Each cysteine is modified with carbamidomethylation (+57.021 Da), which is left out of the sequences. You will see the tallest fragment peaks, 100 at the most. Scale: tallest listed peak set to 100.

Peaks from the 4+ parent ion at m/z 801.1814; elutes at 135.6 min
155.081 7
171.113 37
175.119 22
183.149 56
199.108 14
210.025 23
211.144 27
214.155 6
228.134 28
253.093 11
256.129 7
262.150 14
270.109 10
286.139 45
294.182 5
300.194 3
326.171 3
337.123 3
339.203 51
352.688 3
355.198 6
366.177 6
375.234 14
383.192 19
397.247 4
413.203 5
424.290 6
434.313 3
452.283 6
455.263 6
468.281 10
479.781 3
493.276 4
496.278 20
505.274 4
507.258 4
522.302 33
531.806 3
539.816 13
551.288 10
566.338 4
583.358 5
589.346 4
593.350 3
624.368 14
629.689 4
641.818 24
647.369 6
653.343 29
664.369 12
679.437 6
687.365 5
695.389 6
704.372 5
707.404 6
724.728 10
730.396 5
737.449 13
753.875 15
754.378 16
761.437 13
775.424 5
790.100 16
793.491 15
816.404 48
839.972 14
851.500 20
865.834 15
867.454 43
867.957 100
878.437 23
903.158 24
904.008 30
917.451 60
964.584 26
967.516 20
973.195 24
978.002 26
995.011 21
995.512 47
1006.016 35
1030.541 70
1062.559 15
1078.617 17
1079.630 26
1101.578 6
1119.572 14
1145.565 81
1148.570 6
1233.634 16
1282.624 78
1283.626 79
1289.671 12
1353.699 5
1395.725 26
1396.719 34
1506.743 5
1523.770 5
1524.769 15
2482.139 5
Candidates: unidentified
Neutral mass: 3200.696 Da

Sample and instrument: Taxon: Salmo salar. Experimental condition: material: blood plasma. The protease here was trypsin. The data come from Q Exactive.